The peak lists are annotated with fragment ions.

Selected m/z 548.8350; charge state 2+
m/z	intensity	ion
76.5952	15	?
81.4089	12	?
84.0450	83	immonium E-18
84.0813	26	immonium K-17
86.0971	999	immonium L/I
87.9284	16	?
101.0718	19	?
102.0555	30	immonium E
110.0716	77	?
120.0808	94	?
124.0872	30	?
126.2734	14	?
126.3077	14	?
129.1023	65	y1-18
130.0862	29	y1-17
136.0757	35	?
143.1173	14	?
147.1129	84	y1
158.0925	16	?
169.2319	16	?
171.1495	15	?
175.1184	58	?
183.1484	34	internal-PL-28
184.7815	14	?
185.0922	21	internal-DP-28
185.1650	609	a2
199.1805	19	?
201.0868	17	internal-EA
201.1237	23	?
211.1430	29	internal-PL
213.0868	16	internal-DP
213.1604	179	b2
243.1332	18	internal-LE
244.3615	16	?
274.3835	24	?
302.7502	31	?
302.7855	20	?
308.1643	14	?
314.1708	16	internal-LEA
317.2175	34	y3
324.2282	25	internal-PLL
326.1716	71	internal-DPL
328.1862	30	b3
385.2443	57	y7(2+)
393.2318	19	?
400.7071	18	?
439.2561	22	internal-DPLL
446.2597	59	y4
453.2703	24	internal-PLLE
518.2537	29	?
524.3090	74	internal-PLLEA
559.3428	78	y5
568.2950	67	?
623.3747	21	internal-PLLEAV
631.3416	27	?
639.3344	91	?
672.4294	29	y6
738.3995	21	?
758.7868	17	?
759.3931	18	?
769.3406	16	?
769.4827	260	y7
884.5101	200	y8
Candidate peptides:
1. LVDPLLEAVK (99%)
Modifications: none; Molecular formula: C51H89N11O15; Theoretical neutral mass: 1095.6540 Da; Backbone bonds with an ion: 7 of 9; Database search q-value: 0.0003; Precursor neutral mass: 1095.655 Da; Order not fixed by the main ion series: L1-V2, A8-V9

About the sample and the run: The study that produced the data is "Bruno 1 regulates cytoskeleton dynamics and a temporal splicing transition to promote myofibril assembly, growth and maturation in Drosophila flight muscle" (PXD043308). Source organism: Drosophila melanogaster. Enzyme used for proteolysis: trypsin. Instrument: Q Exactive HF (fragmentation by HCD).